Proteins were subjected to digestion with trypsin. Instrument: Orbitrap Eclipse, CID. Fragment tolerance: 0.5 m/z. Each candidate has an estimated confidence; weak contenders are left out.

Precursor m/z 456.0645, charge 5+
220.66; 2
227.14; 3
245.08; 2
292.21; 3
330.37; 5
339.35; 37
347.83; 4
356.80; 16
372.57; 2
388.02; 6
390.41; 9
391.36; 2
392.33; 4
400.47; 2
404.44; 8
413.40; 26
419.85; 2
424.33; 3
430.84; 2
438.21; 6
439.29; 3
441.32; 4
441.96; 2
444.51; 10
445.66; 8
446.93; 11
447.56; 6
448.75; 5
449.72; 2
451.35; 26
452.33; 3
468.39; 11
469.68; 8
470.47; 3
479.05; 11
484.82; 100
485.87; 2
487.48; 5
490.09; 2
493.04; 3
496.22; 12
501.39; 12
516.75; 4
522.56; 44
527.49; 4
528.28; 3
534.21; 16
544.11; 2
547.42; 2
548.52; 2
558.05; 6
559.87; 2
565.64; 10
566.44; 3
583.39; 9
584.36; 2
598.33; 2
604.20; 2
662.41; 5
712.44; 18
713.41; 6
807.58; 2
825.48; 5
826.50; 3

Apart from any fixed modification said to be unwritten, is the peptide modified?
Yes, record a TMTpro tag on the N-terminus, a TMTpro tag on K7 and a TMTpro tag on K11.

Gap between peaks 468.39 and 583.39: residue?
gap=115.00; residue=aspartate (D); residue mass=115.03

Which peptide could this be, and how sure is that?
(tmtpro)-YDELLDK(tmtpro)NPEK(tmtpro)
Est. probability: 0.99
Close rivals: -

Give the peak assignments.
339.35 y3(2+), 356.80 b3(2+), 413.40 b4(2+), 451.35 y1, 452.33 y1 isotope, 468.39 b1, 484.82 y7(3+), 522.56 y8(3+), 565.64 y9(3+), 583.39 b2, 584.36 b2 isotope, 712.44 b3, 713.41 b3 isotope, 825.48 b4, 826.50 b4 isotope

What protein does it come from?
Large ribosomal subunit protein uL13 (rplM, A0A5P2AVX4), residues 89 to 99.